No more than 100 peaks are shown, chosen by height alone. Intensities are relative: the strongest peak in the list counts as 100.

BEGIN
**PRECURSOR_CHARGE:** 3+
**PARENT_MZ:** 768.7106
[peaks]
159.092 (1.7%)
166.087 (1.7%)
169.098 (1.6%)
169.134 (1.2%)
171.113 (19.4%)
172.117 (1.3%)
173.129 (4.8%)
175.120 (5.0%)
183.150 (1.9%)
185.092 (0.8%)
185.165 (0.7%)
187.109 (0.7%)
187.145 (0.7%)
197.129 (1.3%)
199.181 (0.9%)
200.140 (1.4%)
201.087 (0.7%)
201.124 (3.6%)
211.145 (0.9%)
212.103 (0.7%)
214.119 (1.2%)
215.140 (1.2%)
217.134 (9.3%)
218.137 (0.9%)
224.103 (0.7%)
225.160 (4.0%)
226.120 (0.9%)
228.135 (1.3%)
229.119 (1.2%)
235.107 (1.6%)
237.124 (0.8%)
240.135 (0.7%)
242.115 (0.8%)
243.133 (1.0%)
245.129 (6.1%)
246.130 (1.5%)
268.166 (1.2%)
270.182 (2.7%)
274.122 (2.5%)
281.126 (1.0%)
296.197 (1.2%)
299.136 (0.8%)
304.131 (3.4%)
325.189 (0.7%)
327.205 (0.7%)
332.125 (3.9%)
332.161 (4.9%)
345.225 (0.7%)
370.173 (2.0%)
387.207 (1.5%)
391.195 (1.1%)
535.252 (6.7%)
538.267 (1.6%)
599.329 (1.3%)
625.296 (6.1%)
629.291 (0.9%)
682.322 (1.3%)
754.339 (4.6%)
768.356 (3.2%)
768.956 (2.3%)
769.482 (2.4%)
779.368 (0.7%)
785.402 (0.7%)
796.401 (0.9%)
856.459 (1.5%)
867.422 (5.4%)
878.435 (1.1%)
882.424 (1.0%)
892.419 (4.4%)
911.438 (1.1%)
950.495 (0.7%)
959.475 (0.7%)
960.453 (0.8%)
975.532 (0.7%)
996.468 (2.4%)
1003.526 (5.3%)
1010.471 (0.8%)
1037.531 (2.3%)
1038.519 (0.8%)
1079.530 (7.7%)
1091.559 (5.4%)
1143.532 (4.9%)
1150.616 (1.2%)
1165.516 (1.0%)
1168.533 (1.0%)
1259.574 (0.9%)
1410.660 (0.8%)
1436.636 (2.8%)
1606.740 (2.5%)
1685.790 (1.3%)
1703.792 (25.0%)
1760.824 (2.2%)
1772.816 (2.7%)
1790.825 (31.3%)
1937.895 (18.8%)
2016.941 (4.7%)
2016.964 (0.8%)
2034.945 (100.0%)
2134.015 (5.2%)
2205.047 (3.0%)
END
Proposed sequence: VAVPFSPAVGVDFELESFSER + a sodium ion in place of a proton (+21.982 Da) (site open)
Estimated probability: 0.90
Source protein: Carboxypeptidase E (Cpe, Q00493) | Organism: Mus musculus | Precursor neutral mass: 2303.110 Da
What each peak is: 2034.945 (y18) | 1790.825 (y16) | 1703.792 (y15) | 171.113 (b2) | 1937.895 (y17) | 217.134 (int PF-CO) | 625.296 (y5) | 245.129 (int PF) | 867.422 (y7) | 2134.015 (y19) | 175.120 (y1) | 1143.532 (y9) | 332.161 (int PFS) | 2016.941 (y18-H2O) | 754.339 (y6) | 2205.047 (y20) | 1436.636 (y12) | 270.182 (b3) | 1772.816 (y16-H2O) | 1606.740 (y14) | 996.468 (y8) | 538.267 (y4) | 169.098 (int PA) | 235.107 (int FS) | 246.130 (int PF iso1) | 172.117 (b2 iso1) | 228.135 (int AVG) | 1685.790 (y15-H2O) | 197.129 (int VP) | 169.134 (int VP-CO) | 215.140 (int EL-CO) | 268.166 (int AVP) | 391.195 (y3) | 243.133 (int EL) | 218.137 (int PF-CO iso1) | 960.453 (y17-H2O^2) | 185.092 (int SP) | 325.189 (int PAVG) | 327.205 (int AVGV)

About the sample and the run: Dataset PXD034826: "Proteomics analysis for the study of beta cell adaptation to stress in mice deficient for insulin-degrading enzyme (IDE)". The sample material stems from Mus musculus. Proteins were cut into peptides with trypsin. Acquisition was done on timsTOF. Fragments with a clear isotope pattern were recalculated as singly charged ions.